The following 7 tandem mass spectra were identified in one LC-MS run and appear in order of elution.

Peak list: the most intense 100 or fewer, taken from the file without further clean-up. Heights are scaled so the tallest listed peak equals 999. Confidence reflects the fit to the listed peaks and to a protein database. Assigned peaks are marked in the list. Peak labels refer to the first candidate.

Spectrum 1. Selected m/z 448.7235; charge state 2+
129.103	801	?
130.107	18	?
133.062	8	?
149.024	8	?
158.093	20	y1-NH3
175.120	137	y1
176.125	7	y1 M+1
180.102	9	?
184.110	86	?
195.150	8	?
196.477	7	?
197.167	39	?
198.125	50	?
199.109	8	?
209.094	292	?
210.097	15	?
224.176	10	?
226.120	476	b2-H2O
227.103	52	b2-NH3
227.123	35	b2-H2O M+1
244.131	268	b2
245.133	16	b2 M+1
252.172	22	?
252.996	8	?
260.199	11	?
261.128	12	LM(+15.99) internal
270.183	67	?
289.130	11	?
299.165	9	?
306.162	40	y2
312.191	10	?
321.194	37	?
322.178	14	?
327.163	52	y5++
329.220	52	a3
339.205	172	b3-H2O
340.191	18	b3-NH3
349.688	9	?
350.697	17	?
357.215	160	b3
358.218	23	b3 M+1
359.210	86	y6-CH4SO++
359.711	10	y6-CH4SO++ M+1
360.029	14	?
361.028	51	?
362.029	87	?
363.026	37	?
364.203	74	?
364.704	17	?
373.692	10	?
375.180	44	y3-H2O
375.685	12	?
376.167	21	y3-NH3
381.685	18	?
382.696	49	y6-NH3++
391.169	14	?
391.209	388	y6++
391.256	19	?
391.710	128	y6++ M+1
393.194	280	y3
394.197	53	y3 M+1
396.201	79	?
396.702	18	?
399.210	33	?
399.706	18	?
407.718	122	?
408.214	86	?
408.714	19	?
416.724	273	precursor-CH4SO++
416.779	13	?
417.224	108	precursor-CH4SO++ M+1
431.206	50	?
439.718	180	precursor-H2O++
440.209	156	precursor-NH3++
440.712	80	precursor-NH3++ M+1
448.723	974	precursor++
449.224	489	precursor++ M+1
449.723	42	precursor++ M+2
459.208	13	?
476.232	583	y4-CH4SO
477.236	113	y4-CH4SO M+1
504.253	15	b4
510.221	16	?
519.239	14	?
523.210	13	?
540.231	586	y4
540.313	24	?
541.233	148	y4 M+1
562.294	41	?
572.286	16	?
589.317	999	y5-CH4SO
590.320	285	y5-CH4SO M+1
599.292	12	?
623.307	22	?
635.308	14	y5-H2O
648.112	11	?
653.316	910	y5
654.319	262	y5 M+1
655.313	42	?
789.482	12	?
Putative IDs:
1. DKLM(+15.99)SMR: secure

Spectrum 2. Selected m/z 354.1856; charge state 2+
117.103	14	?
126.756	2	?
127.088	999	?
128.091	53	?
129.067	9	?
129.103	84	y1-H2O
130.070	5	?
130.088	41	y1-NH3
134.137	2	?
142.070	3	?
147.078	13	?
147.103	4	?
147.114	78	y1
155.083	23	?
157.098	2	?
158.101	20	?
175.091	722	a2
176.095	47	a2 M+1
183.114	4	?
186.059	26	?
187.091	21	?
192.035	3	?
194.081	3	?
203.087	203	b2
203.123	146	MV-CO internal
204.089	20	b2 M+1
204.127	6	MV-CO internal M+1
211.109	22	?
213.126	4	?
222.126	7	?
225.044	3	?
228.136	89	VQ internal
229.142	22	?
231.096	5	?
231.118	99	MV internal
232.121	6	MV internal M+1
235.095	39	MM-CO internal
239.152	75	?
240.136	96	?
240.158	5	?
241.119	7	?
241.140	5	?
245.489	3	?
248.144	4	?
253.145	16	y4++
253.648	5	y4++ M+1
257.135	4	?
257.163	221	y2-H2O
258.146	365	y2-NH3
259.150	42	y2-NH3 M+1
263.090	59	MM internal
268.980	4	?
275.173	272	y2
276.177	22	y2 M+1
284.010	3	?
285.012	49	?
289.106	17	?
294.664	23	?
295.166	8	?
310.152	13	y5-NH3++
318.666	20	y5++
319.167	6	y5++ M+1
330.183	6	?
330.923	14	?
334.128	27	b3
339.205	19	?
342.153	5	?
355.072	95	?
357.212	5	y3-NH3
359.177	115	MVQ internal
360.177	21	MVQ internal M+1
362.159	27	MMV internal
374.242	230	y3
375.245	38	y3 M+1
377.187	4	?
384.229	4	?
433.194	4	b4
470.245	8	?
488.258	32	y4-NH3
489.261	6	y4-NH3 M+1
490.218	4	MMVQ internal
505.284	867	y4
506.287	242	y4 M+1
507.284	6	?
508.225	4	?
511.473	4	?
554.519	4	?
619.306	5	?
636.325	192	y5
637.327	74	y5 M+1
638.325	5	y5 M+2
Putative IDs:
1. AMMVQK: secure

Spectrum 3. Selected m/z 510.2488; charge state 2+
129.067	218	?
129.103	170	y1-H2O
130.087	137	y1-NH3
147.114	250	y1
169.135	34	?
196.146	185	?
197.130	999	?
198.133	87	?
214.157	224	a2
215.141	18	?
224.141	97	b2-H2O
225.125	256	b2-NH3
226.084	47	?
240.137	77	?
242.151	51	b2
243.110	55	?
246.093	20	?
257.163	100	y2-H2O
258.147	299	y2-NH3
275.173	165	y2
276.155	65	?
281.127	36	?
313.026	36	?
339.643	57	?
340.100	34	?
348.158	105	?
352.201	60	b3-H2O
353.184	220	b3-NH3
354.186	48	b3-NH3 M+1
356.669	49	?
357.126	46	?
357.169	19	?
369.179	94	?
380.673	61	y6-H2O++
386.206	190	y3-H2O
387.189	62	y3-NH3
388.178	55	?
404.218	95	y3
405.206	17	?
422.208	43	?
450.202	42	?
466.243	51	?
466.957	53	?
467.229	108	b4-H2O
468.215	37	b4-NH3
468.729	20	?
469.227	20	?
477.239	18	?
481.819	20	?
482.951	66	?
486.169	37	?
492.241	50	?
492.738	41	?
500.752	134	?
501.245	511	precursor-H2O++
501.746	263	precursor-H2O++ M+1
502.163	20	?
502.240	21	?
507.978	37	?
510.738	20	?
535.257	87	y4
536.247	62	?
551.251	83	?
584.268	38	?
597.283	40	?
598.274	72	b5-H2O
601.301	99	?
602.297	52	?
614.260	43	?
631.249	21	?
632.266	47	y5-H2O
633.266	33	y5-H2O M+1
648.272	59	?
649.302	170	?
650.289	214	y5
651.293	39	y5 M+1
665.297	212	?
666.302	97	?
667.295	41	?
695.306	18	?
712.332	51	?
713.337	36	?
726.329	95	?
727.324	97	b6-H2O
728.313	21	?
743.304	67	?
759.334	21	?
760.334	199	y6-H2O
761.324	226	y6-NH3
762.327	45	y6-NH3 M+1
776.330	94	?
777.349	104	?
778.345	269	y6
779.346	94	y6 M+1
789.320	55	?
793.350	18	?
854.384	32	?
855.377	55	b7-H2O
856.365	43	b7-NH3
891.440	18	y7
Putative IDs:
1. QIQN(+0.98)MEQK: probable

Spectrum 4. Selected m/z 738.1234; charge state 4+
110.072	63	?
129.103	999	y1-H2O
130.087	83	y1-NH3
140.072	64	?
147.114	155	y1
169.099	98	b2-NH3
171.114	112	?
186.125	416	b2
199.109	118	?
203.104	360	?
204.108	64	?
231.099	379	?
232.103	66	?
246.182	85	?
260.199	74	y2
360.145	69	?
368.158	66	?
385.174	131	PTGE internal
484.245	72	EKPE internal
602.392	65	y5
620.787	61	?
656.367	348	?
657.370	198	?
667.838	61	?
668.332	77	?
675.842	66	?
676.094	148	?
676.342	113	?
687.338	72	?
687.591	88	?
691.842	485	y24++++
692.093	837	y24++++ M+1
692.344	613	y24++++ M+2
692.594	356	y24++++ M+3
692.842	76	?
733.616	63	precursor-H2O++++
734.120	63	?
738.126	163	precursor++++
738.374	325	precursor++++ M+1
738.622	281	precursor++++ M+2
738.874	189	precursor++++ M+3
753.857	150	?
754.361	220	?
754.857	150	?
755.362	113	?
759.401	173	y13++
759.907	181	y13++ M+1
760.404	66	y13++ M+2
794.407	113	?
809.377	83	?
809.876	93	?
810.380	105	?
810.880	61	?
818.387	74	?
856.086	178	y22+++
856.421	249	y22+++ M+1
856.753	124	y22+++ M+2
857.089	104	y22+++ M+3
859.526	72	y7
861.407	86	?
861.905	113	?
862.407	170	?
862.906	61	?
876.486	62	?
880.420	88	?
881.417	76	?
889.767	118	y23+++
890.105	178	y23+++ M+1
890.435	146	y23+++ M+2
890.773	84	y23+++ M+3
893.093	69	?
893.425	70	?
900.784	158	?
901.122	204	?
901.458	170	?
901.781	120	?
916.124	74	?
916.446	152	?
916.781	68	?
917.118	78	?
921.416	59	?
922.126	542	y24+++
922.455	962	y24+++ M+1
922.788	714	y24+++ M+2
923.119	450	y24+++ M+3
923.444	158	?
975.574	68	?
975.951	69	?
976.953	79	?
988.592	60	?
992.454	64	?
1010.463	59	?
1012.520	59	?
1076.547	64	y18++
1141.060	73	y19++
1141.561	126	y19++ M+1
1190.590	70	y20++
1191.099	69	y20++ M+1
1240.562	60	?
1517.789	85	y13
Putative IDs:
1. GKPTGEVEEM(+15.99)TEKPEMTAEEKQTLLK: secure

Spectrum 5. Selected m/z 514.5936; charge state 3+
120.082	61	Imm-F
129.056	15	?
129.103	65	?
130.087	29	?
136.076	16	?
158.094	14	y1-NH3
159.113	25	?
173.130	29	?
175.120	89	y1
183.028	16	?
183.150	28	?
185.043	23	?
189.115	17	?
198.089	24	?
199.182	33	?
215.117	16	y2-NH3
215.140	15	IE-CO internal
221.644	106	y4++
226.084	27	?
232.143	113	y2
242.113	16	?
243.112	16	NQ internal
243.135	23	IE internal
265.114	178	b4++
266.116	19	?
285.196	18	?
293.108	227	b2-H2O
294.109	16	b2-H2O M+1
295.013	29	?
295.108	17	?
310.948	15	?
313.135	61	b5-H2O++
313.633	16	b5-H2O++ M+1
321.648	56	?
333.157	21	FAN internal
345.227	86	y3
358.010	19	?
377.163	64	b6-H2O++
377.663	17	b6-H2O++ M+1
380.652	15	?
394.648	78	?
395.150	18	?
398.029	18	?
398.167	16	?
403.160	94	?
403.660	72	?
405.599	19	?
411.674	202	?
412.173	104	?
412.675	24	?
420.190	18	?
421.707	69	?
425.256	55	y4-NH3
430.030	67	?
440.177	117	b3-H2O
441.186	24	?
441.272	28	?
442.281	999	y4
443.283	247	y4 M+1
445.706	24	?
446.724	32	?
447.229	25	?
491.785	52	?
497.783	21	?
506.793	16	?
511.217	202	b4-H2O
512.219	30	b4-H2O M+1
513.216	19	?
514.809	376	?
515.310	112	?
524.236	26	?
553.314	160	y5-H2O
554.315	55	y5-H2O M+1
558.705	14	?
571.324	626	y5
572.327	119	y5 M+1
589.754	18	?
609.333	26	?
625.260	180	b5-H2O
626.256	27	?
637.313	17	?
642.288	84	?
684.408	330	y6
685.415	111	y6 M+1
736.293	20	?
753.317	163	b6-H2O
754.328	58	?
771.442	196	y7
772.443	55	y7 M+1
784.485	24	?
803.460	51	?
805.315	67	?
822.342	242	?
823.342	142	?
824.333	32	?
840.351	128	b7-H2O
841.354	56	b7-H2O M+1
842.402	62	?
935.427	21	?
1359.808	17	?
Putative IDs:
1. (+42.01)-MHFANQSIEPLGR: secure

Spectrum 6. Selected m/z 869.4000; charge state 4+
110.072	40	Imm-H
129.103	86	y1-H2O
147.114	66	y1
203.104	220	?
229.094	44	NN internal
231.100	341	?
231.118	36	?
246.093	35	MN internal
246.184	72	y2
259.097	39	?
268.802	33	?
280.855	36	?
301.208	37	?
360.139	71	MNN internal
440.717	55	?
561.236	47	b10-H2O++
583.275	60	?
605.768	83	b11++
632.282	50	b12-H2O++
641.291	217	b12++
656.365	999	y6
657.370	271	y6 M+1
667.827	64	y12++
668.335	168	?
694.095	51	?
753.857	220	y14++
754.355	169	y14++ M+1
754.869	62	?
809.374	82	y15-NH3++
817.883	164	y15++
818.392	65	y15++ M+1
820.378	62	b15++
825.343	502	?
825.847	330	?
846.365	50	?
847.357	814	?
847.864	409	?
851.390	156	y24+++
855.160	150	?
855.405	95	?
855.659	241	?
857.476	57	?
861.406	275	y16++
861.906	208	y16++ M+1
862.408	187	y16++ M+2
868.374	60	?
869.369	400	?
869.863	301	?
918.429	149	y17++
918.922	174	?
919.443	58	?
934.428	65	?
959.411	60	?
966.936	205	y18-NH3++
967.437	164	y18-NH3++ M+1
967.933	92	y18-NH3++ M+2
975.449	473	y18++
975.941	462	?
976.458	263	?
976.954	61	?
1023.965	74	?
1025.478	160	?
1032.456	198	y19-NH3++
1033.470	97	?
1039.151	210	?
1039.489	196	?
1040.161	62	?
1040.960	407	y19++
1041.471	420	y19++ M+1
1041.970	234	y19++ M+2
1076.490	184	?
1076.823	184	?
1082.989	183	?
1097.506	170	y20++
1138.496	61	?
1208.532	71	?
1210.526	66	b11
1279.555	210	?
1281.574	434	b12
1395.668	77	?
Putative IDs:
1. (+42.01)-TEEPTVHSSEAAIMNNSQGDGEHFAHPPSEVK: probable

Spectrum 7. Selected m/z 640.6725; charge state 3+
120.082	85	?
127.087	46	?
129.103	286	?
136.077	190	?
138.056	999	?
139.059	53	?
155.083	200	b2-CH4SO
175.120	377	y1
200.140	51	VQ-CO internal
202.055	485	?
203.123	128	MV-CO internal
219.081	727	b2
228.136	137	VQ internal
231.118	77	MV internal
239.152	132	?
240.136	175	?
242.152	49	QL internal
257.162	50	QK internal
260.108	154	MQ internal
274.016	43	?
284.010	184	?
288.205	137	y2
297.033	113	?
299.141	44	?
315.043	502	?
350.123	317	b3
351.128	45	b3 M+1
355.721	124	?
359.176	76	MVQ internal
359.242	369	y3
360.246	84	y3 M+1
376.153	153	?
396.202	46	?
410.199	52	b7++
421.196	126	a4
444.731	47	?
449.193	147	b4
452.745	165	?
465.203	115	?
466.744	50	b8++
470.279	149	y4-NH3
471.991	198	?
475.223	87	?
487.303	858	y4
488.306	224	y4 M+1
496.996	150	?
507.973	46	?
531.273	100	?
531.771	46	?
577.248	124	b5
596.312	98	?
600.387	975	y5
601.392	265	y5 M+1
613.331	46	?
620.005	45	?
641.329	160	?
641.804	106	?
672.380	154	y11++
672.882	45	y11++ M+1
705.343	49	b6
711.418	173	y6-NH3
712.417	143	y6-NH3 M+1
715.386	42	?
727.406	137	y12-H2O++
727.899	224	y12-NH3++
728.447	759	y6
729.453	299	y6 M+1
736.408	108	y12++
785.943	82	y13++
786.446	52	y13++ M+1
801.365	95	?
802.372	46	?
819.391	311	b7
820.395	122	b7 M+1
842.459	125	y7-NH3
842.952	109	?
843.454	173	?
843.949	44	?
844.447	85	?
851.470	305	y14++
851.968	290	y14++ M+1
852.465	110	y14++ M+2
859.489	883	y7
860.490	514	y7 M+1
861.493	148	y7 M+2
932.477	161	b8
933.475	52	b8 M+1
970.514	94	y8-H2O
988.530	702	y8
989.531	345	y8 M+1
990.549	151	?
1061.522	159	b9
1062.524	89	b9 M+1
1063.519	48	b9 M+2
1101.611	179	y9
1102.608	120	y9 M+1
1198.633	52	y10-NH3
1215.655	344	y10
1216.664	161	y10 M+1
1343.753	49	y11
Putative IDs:
1. AM(+15.99)MVQKNIEMQLQAIR: secure

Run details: The sample material stems from Homo sapiens. Digestion enzyme: trypsin. For these spectra the fragmentation method was HCD.